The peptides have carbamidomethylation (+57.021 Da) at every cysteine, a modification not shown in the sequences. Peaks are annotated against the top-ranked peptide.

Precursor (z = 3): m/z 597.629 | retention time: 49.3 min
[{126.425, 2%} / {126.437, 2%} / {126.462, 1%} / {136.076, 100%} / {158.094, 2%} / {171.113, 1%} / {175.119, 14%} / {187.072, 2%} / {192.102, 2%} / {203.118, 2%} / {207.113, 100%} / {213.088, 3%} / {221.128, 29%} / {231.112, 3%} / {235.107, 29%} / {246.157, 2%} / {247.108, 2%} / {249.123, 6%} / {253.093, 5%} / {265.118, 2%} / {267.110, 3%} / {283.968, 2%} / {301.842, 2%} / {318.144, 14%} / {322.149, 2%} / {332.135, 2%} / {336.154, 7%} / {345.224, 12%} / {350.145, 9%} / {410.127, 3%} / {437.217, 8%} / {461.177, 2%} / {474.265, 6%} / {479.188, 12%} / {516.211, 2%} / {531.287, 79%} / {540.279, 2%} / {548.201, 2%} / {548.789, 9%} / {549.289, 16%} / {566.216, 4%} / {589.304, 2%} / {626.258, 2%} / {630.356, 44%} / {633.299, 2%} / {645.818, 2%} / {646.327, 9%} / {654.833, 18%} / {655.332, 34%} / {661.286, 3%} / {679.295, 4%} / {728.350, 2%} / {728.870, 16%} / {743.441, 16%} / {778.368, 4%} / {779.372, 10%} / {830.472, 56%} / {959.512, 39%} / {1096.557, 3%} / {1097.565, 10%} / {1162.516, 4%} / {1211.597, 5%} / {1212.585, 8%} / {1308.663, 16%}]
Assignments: y1 +R (175.119) | y2 +A (246.157) | y3 +V (345.224) | y4 +E (474.265) | y5 +G (531.287) | y6 +V (630.356) | y7 +L (743.441) | y8 +S (830.472) | y9 +E (959.512) | y10++ +H (548.789) | y11 +D (1211.597) | y12 +P (1308.663) | y12++ (654.833) | b2 +AY (235.107) | b3 +T (336.154) | y1-NH3 (158.094) | y10-NH3++ (540.279) | y12-H2O++ (645.818) | b3-H2O (318.144) | a2 (207.113) | int. VA (171.113) | int. GE (187.072) | int. PD (213.088) | int. TF-CO (221.128) | int. TF-H2O (231.112) | int. YT-H2O (247.108) | int. TF (249.123) | int. DH (253.093) | int. YT (265.118) | int. HE (267.110) | int. PDH (350.145) | int. PDHE (479.188) | int. PDHES (566.216) | Imm-Y (136.076)
Best candidate: AYTFPDHESLVGEVAR
Estimated probability: 99%
Mods: none
Elemental formula: C80H119N21O26
Backbone bonds with an ion: 14 of 15
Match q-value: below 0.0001
Protein: 5-oxoprolinase (SMACR_03136, A0A8S8ZXX1)
Protein positions: 213-228
Organism: Sordaria macrospora
Measured neutral mass: 1789.865 Da
Stretches of unproven order: A1-Y2

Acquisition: This sample is of Sordaria macrospora origin. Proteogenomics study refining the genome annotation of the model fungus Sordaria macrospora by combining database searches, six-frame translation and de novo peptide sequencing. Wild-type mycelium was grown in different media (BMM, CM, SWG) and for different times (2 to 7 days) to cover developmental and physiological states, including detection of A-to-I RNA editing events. Sample conditions: strain: R19027 (wild type); genotype: wild type; genome: PRJNA391581; material: mycelium; time: 7 days; medium: BMM liquid medium; method: trypsin digestion, pH 8. Cleaved with trypsin.